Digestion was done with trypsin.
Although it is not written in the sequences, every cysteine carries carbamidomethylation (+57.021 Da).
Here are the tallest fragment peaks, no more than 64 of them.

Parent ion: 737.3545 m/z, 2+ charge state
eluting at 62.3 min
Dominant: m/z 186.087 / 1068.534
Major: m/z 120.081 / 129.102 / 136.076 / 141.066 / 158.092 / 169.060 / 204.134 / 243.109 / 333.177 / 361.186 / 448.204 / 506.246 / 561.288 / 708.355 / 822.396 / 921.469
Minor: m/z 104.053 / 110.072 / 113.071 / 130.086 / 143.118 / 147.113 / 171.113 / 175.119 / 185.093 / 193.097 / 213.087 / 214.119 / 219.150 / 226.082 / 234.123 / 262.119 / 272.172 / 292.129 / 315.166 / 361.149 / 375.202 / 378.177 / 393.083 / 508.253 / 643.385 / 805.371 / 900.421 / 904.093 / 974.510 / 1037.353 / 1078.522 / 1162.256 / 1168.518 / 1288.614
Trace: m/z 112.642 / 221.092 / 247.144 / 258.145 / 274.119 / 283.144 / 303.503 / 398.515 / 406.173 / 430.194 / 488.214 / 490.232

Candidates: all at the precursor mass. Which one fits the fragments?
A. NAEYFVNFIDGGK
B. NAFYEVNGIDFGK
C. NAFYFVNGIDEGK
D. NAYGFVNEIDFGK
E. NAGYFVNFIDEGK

E, NAGYFVNFIDEGK. Number of matched b and y ions: 4 for A, 4 for B, 7 for C, 9 for D and 13 for E.

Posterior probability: 0.99
Peak labels: y1 +K = 147.11, y2 +G = 204.13, y3 +E = 333.18, y4 +D = 448.20, y5 +I = 561.29, y6 +F = 708.36, y7 +N = 822.40, y8 +V = 921.47, y9 +F = 1068.53, y11 +GY = 1288.61, b2 +NA = 186.09, b3 +G = 243.11, b4 +Y = 406.17, y1-H2O = 129.10, y1-NH3 = 130.09, y3-H2O = 315.17, y4-H2O = 430.19, y7-NH3 = 805.37, b2-NH3 = 169.06, b3-NH3 = 226.08, a2 = 158.09, a4 = 378.18, internal-GY-CO = 193.10, internal-VN = 214.12, internal-FV-CO = 219.15, internal-GY = 221.09, internal-NF-CO = 234.12, internal-FV = 247.14, internal-NF = 262.12, internal-AGY = 292.13, internal-FVN = 361.19, internal-NFI = 375.20, internal-NFID = 490.23, internal-FVNF = 508.25, Imm-F = 120.08, Imm-Y = 136.08